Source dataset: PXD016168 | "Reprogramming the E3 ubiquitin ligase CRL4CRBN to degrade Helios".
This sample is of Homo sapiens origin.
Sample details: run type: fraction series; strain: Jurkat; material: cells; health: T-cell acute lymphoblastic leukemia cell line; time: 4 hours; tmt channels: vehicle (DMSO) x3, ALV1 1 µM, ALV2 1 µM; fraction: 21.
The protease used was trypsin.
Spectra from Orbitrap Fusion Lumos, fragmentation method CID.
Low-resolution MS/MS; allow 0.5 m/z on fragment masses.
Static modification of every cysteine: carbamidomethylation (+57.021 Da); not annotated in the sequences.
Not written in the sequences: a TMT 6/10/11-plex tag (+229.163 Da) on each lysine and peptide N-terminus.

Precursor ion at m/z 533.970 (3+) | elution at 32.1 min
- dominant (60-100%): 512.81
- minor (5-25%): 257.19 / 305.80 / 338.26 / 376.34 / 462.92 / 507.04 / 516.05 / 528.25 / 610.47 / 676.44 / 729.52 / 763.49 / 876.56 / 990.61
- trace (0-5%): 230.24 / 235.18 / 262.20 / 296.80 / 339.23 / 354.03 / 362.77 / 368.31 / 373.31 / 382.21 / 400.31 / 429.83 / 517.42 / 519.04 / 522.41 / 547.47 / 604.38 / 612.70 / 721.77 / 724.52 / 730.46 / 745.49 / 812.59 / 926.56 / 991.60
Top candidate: AVM[+15.9949]ESINPHK
Estimated probability: 99%
Could also be: none
Mods: oxidation on M3
Elemental formula: C64[13C]8H120N16[15N]2O20S
Share of listed intensity explained: 37%
Cleavages seen: 7 of 9
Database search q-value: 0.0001
Organism: Homo sapiens
Peak annotations: 376.34 y1 +K; 257.19 y2(2+) +H; 610.47 y3 +P; 305.80 y3(2+); 724.52 y4 +N; 362.77 y4(2+); 462.92 y6(2+) +SI; 400.31 b2 +AV; 676.44 b4 +M[+15.9949]E; 763.49 b5 +S; 876.56 b6 +I; 990.61 b7 +N; 745.49 b5-18; 373.31 b5-18(2+); 429.83 b6-18(2+); 991.60 b7 13C